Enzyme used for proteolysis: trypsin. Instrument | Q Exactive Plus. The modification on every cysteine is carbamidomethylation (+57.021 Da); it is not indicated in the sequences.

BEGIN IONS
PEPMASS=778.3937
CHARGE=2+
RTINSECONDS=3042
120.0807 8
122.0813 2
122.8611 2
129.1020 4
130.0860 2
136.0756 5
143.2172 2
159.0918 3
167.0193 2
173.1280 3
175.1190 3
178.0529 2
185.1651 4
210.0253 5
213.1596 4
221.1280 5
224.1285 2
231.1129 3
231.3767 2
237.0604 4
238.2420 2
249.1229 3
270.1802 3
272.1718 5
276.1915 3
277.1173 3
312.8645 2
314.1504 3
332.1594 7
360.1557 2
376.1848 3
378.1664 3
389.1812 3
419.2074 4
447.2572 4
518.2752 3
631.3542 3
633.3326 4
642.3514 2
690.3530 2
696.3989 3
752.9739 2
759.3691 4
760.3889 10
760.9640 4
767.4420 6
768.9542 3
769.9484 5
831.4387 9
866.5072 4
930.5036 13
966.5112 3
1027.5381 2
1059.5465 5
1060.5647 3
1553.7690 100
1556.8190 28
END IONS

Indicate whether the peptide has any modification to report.
Yes, this peptide has oxidation on M11.

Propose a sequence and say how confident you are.
#1 FTTFEVAELVM[Oxidation]PR, 99%

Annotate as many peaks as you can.
immonium F = 120.08; y1+ = 175.12; a2+ = 221.13; b2-H2O+ = 231.11; b2+ = 249.12; y2+ = 272.17; b3-H2O+ = 332.16; int TFE-H2O = 360.16; int FEV = 376.18; int TFE = 378.17; y3+ = 419.21; y4+ = 518.28; y5+ = 631.35; y6-CH4SO+ = 696.40; y7-CH4SO+ = 767.44; y7+ = 831.44; y8-CH4SO+ = 866.51; y8+ = 930.50; y9+ = 1059.55

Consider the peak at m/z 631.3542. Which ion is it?
Peak at m/z 631.3542, assigned y5+: the last 5 residues (LVMPR), charge 1+.

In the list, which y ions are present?
y1, y2, y3, y4, y5, y7, y8 and y9.

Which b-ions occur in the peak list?
b2.